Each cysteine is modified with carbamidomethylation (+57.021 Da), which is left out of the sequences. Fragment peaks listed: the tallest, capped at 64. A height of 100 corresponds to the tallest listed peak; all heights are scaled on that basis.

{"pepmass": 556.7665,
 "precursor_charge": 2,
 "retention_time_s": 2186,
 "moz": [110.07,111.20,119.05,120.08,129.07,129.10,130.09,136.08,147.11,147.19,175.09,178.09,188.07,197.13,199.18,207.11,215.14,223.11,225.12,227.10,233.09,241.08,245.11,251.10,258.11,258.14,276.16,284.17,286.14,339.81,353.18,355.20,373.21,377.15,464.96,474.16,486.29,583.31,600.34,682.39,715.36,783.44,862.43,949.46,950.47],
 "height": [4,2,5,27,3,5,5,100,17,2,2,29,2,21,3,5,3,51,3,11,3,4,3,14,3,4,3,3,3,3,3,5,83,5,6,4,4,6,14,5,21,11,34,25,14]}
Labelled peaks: immonium Y at 136.08, y3 at 373.21, a2 at 223.11, y7 at 862.43, immonium F at 120.08, y8 at 949.46, y6 at 715.36, y1 at 147.11, b2 at 251.10, y5 at 600.34, int PE at 227.10, y5-NH3 at 583.31, y1-H2O at 129.10, int FDN at 377.15, y1-NH3 at 130.09, y3-H2O at 355.20, y4 at 486.29, y2-H2O at 258.14, b2-H2O at 233.09, y2 at 276.16
First choice: YSFDNLPEK
ID confidence: very high, 99%
Modifications: none
Calculated mass: 1111.5186 Da
Error: -0.1 ppm
Share of listed intensity explained: 75%
Cleavages seen: 8 of 8
Taxon: Homo sapiens
Precursor neutral mass: 1111.518 Da
Residues the ladder does not order: none

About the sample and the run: Sampled organism(s): Homo sapiens. Proteins were digested with trypsin. The experiment used HCD for fragmentation.